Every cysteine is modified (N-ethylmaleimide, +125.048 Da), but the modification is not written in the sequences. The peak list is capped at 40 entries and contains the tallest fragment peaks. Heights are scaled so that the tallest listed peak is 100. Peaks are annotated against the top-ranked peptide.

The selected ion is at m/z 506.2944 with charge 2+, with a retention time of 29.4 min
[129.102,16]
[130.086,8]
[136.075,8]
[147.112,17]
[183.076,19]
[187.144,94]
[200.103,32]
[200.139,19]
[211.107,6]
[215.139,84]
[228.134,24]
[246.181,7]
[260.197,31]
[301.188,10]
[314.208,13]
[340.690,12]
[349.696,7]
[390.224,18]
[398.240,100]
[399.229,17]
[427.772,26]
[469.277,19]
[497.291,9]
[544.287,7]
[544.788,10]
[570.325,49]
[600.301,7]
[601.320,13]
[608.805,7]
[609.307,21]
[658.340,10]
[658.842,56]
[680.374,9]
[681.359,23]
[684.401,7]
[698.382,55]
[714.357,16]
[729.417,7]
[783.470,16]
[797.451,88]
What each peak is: 147.112 -> y1, 301.188 -> y3, 398.240 -> y4, 469.277 -> y5, 570.325 -> y6, 698.382 -> y7, 349.696 -> y7++, 797.451 -> y8, 399.229 -> y8++, 215.139 -> b2, 314.208 -> b3, 129.102 -> y1-H2O, 130.086 -> y1-NH3, 680.374 -> y7-H2O, 681.359 -> y7-NH3, 340.690 -> y7-H2O++, 390.224 -> y8-H2O++, 187.144 -> a2, 497.291 -> p-H2O++, 200.139 -> internal VQ-CO, 228.134 -> internal VQ
Plausible peptides:
  TLVQTAPPGK (99%)
Modifications: none
Chemical formula: C45H78N12O14
Calculated monoisotopic mass: 1010.5760 Da
Precursor mass error: -1.8 ppm

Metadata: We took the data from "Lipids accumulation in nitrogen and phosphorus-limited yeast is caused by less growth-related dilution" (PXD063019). Species in the dataset: Yarrowia lipolytica and Rhodotorula toruloides. Cryomilled cells lysed in SDS, reduced, NEM-alkylated, methanol-chloroform precipitated, UPS2 spiked, LysC/trypsin digested, medium-pH reverse-phase fractionated into 24 fractions; label-free DDA on nLC-1200 with Orbitrap Fusion Lumos, 90-min gradient. Protease used: trypsin. Fragmentation technique: HCD.